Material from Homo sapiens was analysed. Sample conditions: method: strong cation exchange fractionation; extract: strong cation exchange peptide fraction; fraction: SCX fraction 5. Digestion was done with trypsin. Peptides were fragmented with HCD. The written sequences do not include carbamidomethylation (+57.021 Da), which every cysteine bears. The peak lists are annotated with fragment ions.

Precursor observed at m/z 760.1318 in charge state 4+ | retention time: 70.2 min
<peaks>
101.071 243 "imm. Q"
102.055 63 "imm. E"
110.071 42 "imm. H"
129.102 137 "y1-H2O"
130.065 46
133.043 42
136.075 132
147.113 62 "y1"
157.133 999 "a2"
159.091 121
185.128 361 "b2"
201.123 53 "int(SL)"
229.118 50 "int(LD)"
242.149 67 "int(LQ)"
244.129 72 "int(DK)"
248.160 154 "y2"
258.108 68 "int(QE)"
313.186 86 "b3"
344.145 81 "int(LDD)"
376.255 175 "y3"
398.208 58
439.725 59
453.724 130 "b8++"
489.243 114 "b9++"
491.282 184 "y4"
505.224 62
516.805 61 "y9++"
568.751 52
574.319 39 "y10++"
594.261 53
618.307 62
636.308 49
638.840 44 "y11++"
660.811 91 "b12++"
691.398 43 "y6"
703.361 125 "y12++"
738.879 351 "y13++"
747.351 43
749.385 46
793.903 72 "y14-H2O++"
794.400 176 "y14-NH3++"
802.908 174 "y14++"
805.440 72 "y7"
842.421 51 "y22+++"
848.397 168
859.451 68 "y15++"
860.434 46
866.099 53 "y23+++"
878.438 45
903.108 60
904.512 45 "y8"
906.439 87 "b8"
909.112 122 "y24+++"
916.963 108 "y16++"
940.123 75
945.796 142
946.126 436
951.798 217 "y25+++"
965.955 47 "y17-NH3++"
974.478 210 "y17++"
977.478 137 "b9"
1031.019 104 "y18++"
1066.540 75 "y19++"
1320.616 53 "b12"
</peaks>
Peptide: ALQEAHQQALDDLQAEEDKVNSLN[+0.9840]KTK
Confidence in the match: 0.99
Chemical formula: C127H209N37O49 | Calculated mass: 3036.5000 Da | Precursor error: -0.6 ppm | Backbone bonds with an ion: 22 of 26 | From protein: Myosin-3 (MYH3, P11055) | Position in protein: 999-1025 | Residues the ladder does not order: A1-L2, H6-Q8, S22-L23